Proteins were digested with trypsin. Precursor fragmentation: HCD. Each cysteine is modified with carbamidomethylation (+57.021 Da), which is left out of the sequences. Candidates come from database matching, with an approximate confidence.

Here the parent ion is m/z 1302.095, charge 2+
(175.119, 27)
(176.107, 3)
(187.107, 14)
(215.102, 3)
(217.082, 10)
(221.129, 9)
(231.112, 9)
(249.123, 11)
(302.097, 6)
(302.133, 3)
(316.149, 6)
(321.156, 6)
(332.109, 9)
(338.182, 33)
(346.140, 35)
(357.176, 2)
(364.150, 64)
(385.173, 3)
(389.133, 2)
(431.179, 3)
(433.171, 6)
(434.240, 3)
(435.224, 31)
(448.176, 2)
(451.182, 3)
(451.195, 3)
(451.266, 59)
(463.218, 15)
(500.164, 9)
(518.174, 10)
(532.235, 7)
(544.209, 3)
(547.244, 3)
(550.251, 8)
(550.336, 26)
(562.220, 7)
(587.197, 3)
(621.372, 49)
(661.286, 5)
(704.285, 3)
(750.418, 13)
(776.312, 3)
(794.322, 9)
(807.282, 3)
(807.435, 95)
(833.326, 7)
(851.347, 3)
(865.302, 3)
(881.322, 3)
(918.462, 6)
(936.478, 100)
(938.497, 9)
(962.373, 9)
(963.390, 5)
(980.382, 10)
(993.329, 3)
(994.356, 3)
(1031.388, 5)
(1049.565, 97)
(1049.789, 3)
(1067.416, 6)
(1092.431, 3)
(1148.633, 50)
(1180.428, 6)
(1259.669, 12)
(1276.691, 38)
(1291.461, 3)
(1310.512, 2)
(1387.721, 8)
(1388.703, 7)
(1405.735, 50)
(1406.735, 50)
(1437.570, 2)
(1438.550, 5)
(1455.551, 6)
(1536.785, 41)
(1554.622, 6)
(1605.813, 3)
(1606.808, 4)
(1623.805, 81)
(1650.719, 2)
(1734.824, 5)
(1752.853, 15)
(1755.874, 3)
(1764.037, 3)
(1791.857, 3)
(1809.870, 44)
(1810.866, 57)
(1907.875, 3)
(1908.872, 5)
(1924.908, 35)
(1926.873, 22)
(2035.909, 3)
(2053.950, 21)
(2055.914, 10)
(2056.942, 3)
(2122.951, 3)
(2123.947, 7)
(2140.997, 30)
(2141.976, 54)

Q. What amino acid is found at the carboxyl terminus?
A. R (arginine).

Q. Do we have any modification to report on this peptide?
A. No modifications to list.

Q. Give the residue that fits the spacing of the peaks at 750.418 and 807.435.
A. Between the peaks lies a gap of 57.017, matching glycine (G), for which the residue mass is 57.021.

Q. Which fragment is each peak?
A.
175.12: y(1)
187.11: internal-VS
215.10: internal-DV
217.08: internal-TD
221.13: a(2)
231.11: b(2)-H2O
249.12: b(2)
302.10: internal-EDG
302.13: internal-DVS
316.15: internal-TDV
321.16: y(2)-NH3
332.11: internal-SED
338.18: y(2)
346.14: b(3)-H2O
357.18: internal-EQV
364.15: b(3)
389.13: internal-SEDG
431.18: internal-DVSE
434.24: y(3)-NH3
435.22: a(4)
451.27: y(3)
463.22: b(4)
532.24: b(5)-H2O
550.25: b(5)
550.34: y(4)
621.37: y(5)
661.29: b(6)-H2O
750.42: y(6)
776.31: b(7)-H2O
794.32: b(7)
807.44: y(7)
833.33: b(8)-H2O
851.35: b(8)
918.46: y(8)-H2O
936.48: y(8)
962.37: b(9)-H2O
980.38: b(9)
1049.57: y(9)
1067.42: b(10)
1148.63: y(10)
1259.67: y(11)-NH3
1276.69: y(11)
1387.72: y(12)-H2O
1388.70: y(12)-NH3
1405.74: y(12)
1406.74: y(12) M+1
1455.55: b(13)
1536.79: y(13)
1554.62: b(14)
1623.81: y(14)
1734.82: y(15)-H2O
1752.85: y(15)
1791.86: y(16)-H2O
1809.87: y(16)
1810.87: y(16) M+1
1907.88: y(17)-NH3
1908.87: y(17)-NH3 M+1
1924.91: y(17)
2053.95: y(18)
2122.95: y(19)-H2O
2123.95: y(19)-NH3

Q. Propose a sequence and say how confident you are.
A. FTDVSEDGESMEQVIEGEAVLYR, 99%

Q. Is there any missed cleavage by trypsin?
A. Zero missed sites.

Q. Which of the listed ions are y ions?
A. y1, y2, y3, y4, y5, y6, y7, y8, y9, y10, y11, y12, y13, y14, y15, y16, y17 and y18.

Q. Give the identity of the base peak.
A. Assignment for m/z 936.478: y(8), i.e. the last 8 residues (EGEAVLYR), charge 1+.